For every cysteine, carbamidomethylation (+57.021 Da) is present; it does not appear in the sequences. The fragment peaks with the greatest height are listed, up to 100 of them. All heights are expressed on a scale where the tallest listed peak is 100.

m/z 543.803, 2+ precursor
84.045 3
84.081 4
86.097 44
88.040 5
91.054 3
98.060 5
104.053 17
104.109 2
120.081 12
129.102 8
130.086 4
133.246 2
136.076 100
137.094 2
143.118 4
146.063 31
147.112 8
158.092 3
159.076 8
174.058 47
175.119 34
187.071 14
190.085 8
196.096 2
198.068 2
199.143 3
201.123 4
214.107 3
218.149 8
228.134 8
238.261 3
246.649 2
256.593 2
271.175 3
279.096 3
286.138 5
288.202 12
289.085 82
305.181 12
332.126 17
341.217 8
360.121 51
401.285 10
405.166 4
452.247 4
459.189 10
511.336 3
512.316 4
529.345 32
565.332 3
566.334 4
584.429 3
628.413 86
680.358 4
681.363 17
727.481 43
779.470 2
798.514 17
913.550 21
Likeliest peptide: (ac)-MDAVVQLLR, secure
Theoretical neutral mass: 1085.5903 Da; Cleavages seen: 8 of 8; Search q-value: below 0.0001; Precursor neutral mass: 1085.591 Da
Assignments: y5 (628.413), b2 (289.085), b3 (360.121), b1 (174.058), imm(L/I) (86.097), y6 (727.481), y1 (175.119), y4 (529.345), a1 (146.063), y8 (913.550), a3 (332.126), imm(M) (104.053), y7 (798.514), int DA (187.071), y2 (288.202), y3 (401.285), b4 (459.189), int VQL (341.217), int DA-CO (159.076), int VQ (228.134), int DAV (286.138), imm(D) (88.040), y4-NH3 (512.316), y1-NH3 (158.092), y4-H2O (511.336), imm(Q-NH3) (84.045), y2-NH3 (271.175), int VV (199.143)

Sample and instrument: Biological source: Phaeodactylum tricornutum. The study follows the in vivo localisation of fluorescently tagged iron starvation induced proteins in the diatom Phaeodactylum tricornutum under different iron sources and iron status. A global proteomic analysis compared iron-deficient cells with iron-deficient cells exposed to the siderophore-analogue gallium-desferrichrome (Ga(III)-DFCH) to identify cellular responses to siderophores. Sample conditions: material: cells. For digestion, trypsin was used. Instrument: Q Exactive Plus.